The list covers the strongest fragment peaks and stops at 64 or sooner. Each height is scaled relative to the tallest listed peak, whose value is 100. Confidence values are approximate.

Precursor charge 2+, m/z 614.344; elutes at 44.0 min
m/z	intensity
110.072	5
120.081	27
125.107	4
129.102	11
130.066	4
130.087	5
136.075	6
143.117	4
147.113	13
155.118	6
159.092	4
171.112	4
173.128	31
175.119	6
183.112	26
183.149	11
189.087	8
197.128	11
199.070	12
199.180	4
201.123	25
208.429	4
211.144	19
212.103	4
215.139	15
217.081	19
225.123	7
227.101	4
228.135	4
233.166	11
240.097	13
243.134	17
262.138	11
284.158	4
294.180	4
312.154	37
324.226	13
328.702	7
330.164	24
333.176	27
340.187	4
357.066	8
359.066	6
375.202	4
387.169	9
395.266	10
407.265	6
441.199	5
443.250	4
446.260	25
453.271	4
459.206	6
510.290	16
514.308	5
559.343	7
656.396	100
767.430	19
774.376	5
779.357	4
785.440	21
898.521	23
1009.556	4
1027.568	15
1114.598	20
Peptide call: LSELEPLLADK (confidence 99%)
Molecular formula: C55H94N12O19 | Calculated monoisotopic mass: 1226.6758 Da | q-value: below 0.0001 | Precursor neutral mass: 1226.673 Da
Marked peaks: 147.113 y1, 262.138 y2, 333.176 y3, 446.260 y4, 559.343 y5, 656.396 y6, 328.702 y6++, 785.440 y7, 898.521 y8, 1027.568 y9, 1114.598 y10, 201.123 b2, 330.164 b3, 443.250 b4, 129.102 y1-H2O, 130.087 y1-NH3, 767.430 y7-H2O, 1009.556 y9-H2O, 183.112 b2-H2O, 312.154 b3-H2O, 173.128 a2, 183.149 internal PL-CO, 189.087 internal SE-CO, 199.070 internal SE-H2O, 211.144 internal PL, 215.139 internal EL-CO, 217.081 internal SE, 225.123 internal EL-H2O, 227.101 internal EP, 243.134 internal EL, 324.226 internal PLL, 340.187 internal LEP, 395.266 internal PLLA, 453.271 internal LEPL, 459.206 internal SELE, 510.290 internal PLLAD

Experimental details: The peptides come from proteins digested with trypsin. Setup: Q Exactive, HCD.